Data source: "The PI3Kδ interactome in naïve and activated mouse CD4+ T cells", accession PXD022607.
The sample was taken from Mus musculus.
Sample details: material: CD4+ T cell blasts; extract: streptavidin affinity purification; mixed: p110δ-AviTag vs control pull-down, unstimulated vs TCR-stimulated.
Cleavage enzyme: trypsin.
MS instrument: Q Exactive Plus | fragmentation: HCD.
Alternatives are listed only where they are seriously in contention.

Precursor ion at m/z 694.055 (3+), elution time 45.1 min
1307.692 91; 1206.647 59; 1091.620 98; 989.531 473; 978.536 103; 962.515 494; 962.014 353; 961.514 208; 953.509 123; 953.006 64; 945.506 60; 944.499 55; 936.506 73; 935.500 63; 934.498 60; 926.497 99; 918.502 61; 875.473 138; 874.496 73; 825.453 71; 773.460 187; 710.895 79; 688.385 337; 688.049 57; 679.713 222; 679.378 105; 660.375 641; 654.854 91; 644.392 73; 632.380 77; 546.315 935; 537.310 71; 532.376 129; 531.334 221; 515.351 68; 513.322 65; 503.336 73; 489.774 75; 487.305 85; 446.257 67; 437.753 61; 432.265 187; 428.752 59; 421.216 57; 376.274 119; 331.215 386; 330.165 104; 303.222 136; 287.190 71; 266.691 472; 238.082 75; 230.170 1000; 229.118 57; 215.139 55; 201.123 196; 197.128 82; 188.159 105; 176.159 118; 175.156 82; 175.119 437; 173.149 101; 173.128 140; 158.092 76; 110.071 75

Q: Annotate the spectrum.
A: 175.12 y1, 532.38 y2, 266.69 y2++, 446.26 y5++, 978.54 y6, 489.77 y6++, 1091.62 y7, 546.32 y7++, 1206.65 y8, 1307.69 y9, 710.90 y10++, 875.47 y13++, 331.22 b1, 432.27 b2, 531.33 b3, 660.38 b4, 773.46 b5, 874.50 b6, 989.53 b7, 953.51 b13++, 158.09 y1-NH3, 515.35 y2-NH3, 644.39 y3-NH3, 961.51 y6-NH3, 537.31 y7-H2O++, 513.32 b3-H2O, 303.22 a1, 503.34 a3, 632.38 a4, 688.05 p-H2O+++, 688.39 p-NH3+++, 173.13 int(TV-CO), 197.13 int(IT-H2O), 201.12 int(TV), 215.14 int(IT), 229.12 int(VE), 330.17 int(TVE), 487.31 int(EK[TMT6plex]), 230.17 intact tag

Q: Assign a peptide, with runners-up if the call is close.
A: [TMT6plex]-TTVEITDISTEEK[TMT6plex]R
Assignment confidence: 0.99

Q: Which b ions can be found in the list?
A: b1, b2, b3, b4, b5, b6, b7 and b13.

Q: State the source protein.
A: Interferon-induced very large GTPase 1 (Gvin1, Q80SU7), residues 761 to 774.

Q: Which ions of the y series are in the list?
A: y1, y2, y5, y6, y7, y8, y9, y10 and y13.